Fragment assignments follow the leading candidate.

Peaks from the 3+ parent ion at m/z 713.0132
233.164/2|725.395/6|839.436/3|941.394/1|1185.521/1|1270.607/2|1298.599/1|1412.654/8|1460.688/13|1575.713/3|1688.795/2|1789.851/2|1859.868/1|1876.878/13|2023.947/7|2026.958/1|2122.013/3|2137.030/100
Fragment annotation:
a2: 233.164
y6: 725.395
y7: 839.436
b8: 941.394
b10: 1185.521
a11: 1270.607
b11: 1298.599
b12: 1412.654
y12: 1460.688
y13: 1575.713
y14: 1688.795
y15: 1789.851
y16-NH3: 1859.868
y16: 1876.878
y17: 2023.947
p: 2137.030
Call: LFSTLDPELMLNPENLPR + a calcium ion in place of two protons (+37.947 Da) (site open) (0.90)
Taxon: Homo sapiens | Neutral mass: 2136.018 Da

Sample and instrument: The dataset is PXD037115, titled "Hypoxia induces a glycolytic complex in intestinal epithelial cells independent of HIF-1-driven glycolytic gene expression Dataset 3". Organism of origin: Homo sapiens. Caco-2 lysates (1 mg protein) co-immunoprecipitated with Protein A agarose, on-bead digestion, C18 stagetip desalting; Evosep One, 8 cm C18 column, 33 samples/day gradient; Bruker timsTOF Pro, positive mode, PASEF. The sample: strain: Caco-2; material: cells. Peptides were generated by digestion with trypsin. The peak lists were processed by MaxQuant, which moves fragments of known charge to their 1+ m/z.